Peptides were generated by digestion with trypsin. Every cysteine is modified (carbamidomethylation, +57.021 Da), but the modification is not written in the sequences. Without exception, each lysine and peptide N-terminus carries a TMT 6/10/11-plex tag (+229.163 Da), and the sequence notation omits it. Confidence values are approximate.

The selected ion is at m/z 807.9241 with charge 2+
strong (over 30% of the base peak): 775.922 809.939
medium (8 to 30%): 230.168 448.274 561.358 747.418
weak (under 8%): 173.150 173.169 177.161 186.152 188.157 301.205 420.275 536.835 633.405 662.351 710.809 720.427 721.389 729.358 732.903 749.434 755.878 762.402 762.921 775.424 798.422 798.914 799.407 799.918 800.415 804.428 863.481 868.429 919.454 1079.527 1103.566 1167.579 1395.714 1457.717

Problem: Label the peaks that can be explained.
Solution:
ion	m/z
y4	721.389
y5	868.429
y8	1167.579
b1	301.205
b2	448.274
b3	561.358
b5	747.418
y5-64	804.428
y6-64	919.454
a2	420.275
precursor-64^2	775.922
precursor-18^2	798.914
precursor-17^2	799.407
whole tag	230.168

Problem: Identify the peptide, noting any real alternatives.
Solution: AFIADM[Oxidation]SEEK (99%)

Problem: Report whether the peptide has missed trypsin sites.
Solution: Missed cleavages: none.

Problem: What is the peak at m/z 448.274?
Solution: m/z 448.274 is identified as b2, representing the first 2 residues (AF), charge 1+.

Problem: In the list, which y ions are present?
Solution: y4, y5 and y8.

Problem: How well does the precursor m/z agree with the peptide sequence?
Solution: Compared with the calculated m/z (807.9261), the error amounts to -2.5 ppm.